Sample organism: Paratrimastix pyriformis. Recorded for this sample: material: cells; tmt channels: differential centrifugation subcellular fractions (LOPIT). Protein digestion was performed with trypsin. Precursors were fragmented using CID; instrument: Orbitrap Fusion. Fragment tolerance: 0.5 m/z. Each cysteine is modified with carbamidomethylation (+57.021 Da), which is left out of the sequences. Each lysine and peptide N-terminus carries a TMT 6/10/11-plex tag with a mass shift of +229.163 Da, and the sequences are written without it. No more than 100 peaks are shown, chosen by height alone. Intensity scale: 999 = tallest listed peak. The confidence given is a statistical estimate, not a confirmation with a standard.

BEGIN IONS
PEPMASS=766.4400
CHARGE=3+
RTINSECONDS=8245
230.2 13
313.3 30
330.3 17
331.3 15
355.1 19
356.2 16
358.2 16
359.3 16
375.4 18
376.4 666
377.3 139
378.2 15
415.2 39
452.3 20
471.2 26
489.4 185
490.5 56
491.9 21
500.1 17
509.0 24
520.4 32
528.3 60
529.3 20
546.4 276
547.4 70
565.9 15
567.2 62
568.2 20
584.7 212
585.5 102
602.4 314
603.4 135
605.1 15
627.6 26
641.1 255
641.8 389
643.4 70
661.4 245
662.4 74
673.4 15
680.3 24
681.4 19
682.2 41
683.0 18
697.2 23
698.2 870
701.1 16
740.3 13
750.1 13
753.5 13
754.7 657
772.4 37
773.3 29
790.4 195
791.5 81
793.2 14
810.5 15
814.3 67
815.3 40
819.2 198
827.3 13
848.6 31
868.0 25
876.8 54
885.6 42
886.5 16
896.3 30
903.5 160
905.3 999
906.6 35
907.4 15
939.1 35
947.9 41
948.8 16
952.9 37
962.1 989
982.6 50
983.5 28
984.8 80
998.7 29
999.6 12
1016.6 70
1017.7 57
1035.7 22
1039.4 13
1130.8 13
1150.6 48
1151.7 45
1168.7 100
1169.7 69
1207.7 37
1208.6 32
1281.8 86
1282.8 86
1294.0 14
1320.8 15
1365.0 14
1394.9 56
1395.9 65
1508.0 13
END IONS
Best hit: GTTIPDPAGEIIIEDGLK (near certain)
Matched intensity: 72%
Cleavages seen: 12 of 17
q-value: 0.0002
Source protein: Poly [ADP-ribose] polymerase (PAPYR_5894, A0ABQ8UHS5)
Measured neutral mass: 2296.298 Da
Stretches of unproven order: G1-I4, P5-D6, P7-A8
Assignments: 376.4 = y1 | 377.3 = y1 isotope | 452.3 = y6++ | 489.4 = y2 | 490.5 = y2 isotope | 509.0 = y7++ | 520.4 = b9++ | 528.3 = y3-H2O | 529.3 = y3-H2O isotope | 546.4 = y3 | 547.4 = y3 isotope | 584.7 = b10++ | 602.4 = b4 | 603.4 = b4 isotope | 641.8 = b11++ | 643.4 = y4-H2O | 661.4 = y4 | 662.4 = y4 isotope | 698.2 = b12++ | 754.7 = b13++ | 772.4 = y5-H2O | 790.4 = y5 | 791.5 = y5 isotope | 814.3 = b6 | 815.3 = b6 isotope | 819.2 = b14++ | 848.6 = y14++ | 885.6 = y6-H2O | 886.5 = y6-H2O isotope | 903.5 = y6 | 905.3 = y15++ or b16++ | 982.6 = b8 | 983.5 = b8 isotope | 1016.6 = y7 | 1017.7 = y7 isotope | 1150.6 = b10-H2O | 1168.7 = b10 | 1169.7 = b10 isotope | 1281.8 = b11 | 1282.8 = b11 isotope | 1394.9 = b12